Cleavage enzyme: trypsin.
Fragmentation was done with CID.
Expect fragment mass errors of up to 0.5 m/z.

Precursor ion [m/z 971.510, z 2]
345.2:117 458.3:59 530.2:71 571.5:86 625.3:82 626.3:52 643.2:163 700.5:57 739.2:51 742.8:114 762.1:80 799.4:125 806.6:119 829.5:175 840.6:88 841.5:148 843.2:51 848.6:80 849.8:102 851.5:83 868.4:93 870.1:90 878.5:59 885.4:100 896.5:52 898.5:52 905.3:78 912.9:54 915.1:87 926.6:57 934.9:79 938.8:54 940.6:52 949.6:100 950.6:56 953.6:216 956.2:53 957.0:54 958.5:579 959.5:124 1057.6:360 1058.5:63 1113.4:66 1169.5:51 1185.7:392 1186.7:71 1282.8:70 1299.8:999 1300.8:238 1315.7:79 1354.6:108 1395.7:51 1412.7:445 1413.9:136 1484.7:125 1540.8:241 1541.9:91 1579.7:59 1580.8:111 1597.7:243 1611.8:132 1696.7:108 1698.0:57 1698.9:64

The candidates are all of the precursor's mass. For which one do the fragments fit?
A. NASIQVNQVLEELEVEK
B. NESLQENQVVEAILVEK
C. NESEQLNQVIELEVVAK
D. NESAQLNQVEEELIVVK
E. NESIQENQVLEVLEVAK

Candidate D.

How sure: almost certain, 99%
Fragment matches:
ion	m/z
y3	345.2
y4	458.3
b5	530.2
y5	571.5
b6-H2O	625.3
b6	643.2
y6	700.5
b7-H2O	739.2
y13-H2O^2	762.1
y14^2	806.6
y7	829.5
y15^2	849.8
b8-NH3	868.4
b8	885.4
y8-H2O	940.6
y8	958.5
y8 13C	959.5
y9	1057.6
y9 13C	1058.5
b10	1113.4
y10	1185.7
y10 13C	1186.7
y11-NH3	1282.8
y11	1299.8
y11 13C	1300.8
b12-NH3	1354.6
y12-NH3	1395.7
y12	1412.7
y12 13C	1413.9
b13	1484.7
y13	1540.8
y13 13C	1541.9
b14-H2O	1579.7
b14-NH3	1580.8
b14	1597.7
y14	1611.8
b15	1696.7